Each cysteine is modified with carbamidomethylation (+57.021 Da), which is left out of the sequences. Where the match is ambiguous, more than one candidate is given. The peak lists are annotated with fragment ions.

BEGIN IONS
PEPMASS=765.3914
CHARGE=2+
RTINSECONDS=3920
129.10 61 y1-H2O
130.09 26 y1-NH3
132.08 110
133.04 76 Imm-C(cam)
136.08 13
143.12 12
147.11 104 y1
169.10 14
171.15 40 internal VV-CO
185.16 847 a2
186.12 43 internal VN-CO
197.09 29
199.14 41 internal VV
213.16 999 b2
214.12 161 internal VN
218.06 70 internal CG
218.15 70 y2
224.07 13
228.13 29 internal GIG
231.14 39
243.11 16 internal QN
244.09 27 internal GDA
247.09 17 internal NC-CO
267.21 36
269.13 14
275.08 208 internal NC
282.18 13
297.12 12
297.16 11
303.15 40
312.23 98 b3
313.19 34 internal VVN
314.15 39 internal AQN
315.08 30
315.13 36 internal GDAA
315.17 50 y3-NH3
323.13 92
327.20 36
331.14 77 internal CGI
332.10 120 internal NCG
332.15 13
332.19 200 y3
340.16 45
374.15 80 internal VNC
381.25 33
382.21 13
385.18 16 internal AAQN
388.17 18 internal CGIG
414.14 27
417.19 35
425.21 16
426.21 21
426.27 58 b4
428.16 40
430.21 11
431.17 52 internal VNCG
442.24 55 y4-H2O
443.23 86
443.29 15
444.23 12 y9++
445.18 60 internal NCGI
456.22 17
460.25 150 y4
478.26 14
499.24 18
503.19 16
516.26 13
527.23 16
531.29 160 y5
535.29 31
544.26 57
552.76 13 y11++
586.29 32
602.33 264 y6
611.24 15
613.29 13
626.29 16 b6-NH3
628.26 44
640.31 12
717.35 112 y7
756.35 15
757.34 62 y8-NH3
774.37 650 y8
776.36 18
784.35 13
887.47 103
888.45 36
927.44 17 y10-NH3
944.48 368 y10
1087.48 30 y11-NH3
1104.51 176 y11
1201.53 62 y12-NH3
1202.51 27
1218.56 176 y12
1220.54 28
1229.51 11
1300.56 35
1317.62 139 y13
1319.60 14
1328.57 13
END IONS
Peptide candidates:
- IVVNCGIGDAAQNAK (prob. 99%)
Modified residues: only the fixed ones
Elemental formula: C63H108N20O22S
Mass error: +1.0 ppm
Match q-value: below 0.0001
Measured neutral mass: 1528.768 Da
Order not shown by the fragments: I1-V2

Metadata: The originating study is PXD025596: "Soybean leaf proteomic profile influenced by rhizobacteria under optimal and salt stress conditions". In terms of species, the sample is from Glycine max. Sample details: material: leaf; setting: growth chamber, vermiculite; time: 28 days after planting. The enzyme used for digestion was trypsin. The data come from Q Exactive HF.